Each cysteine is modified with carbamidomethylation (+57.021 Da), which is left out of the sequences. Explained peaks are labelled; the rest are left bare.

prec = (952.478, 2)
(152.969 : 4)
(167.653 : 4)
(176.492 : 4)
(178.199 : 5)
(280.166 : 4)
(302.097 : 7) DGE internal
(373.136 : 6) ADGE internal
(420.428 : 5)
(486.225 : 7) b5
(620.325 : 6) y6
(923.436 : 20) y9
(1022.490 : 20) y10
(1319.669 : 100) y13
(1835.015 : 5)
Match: LADGEVPSLVSSETGESVK
Chance of being right: 0.90
PTMs: none
Intensity explained: 84%
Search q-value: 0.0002
Source protein: Optineurin isoform X3 (LOC113505350, A0A7E5WU49)
Taxon: Trichoplusia ni
Observed mass: 1902.941 Da
Residues whose order the peaks leave open: L1-E5, P7-L9, S11-E13, T14-K19

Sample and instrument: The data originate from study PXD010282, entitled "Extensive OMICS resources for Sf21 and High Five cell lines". Species listed for the study: Spodoptera frugiperda and Trichoplusia ni. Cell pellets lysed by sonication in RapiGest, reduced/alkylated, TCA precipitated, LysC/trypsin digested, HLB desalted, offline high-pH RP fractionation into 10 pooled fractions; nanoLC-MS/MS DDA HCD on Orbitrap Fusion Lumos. Recorded for this sample: strain: High Five; material: cells; extract: tryptic peptides, high pH reversed-phase prefractionated; method: MaxQuant Andromeda peak list, HCD FTMS. Proteins were cut into peptides with trypsin. Fragments with a clear isotope pattern were recalculated as singly charged ions.